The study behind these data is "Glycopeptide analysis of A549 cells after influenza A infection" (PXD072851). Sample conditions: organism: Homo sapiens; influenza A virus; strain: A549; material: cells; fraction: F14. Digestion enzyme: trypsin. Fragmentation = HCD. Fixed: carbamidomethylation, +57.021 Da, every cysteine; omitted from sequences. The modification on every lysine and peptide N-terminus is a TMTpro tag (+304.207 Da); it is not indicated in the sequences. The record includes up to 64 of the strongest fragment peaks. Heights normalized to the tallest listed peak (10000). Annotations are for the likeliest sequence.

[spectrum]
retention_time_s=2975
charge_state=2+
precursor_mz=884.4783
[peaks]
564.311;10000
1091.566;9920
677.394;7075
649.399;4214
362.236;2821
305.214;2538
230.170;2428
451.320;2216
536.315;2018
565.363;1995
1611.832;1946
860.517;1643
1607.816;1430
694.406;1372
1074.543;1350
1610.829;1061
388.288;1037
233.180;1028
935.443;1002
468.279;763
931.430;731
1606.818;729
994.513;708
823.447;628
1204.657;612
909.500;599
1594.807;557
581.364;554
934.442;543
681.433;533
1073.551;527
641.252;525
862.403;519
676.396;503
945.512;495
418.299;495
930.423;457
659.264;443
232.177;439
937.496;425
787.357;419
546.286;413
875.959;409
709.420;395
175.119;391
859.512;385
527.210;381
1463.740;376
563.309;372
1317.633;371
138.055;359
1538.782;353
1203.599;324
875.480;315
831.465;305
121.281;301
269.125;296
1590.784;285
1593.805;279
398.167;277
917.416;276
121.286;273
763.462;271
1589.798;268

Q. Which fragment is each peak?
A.
451.320,y1
565.363,y2
694.406,y3
823.447,y4
937.496,y5
994.513,y6
1091.566,y7
546.286,y7^2+
1204.657,y8
362.236,b1
564.311,b2
677.394,b3
831.465,b5
945.512,b6
1203.599,b8
1317.633,b9
676.396,y3-H2O
1073.551,y7-H2O
536.315,a2
649.399,a3
875.480,p-H2O^2+
875.959,p-NH3^2+
269.125,internal PGN
398.167,internal PGNE
527.210,internal PGNEE
641.252,internal PGNEEN
305.214,whole tag

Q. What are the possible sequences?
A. GW(+15.99)IPGNEENK 0.90

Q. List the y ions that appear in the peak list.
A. y1, y2, y3, y4, y5, y6, y7 and y8.

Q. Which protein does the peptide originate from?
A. Myoferlin (MYOF, Q9NZM1, Homo sapiens), residues 1819 to 1828.

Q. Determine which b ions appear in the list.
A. b1, b2, b3, b5, b6, b8 and b9.

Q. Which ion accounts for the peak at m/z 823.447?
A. The ion observed at m/z 823.447 is y4. It represents the last 4 residues (EENK), charge 1+.